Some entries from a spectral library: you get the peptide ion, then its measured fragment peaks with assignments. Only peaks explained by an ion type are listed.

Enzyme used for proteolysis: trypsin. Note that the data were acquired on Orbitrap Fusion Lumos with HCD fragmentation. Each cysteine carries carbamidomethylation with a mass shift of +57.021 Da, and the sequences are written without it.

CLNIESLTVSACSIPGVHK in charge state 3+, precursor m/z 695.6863
  110.072 71 = imm(H)
  129.103 276 = y1-H2O+
  130.087 78 = y1-NH3+
  133.043 201 = a1+
  147.113 165 = y1+
  173.129 150 = SL-CO internal
  183.113 77 = SL-H2O internal
  187.108 199 = VS internal
  187.145 50 = LT-CO internal
  197.129 51 = LT-H2O internal
  200.140 93 = LN-CO internal
  201.124 172 = SL internal
  215.140 71 = LT internal
  228.135 98 = LN internal
  243.135 60 = IE internal
  246.128 701 = a2+
  274.123 262 = b2+
  284.173 151 = y2+
  357.178 54 = NIE internal
  371.139 79 = b3-NH3+
  388.166 288 = b3+
  391.209 69 = PGVH internal
  449.236 79 = y8++
  473.256 56 = a4+
  484.754 51 = y9++
  501.251 88 = b4+
  528.271 99 = y10++
  537.316 1000 = y5+
  630.294 79 = b5+
  650.399 103 = y6+
  717.326 64 = b6+
  728.387 55 = y14++
  737.432 225 = y7+
  792.908 80 = y15++
  830.411 60 = b7+
  849.451 55 = y16++
  897.463 396 = y8+
  906.473 90 = y17++
  906.973 111 = y17++ iso1
  913.448 152 = b8-H2O+
  931.459 77 = b8+
  968.501 232 = y9+
  1055.533 469 = y10+
  1154.601 129 = y11+
  1255.650 101 = y12+
P(correct): 0.99

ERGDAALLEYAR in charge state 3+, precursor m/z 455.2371
  102.056 97 = a1+
  136.076 805 = imm(Y)
  158.093 89 = y1-NH3+
  175.120 475 = y1+
  229.131 66 = y2-NH3+
  246.157 139 = y2+
  326.177 54 = y5++
  409.221 502 = y3+
  458.201 94 = b4+
  520.254 108 = y4-H2O+
  529.239 231 = b5+
  538.264 967 = y4+
  572.281 158 = a6+
  582.266 51 = b6-H2O+
  600.276 1000 = b6+
  651.349 689 = y5+
  685.365 311 = a7+
  713.360 785 = b7+
  764.432 111 = y6+
  826.444 73 = b8+
P(correct): 0.99

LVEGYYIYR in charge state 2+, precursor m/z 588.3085
  84.045 63 = imm(E-H2O)
  86.097 1000 = imm(L/I)
  102.055 67 = imm(E)
  136.076 732 = imm(Y)
  175.120 192 = y1+
  185.166 941 = a2+
  213.161 302 = b2+
  338.184 89 = y2+
  417.711 354 = y6++
  451.268 68 = y3+
  614.333 114 = y4+
  777.394 63 = y5+
  834.414 653 = y6+
  963.459 550 = y7+
  1062.529 50 = y8+
  1063.526 56 = y8+ iso1
P(correct): 0.99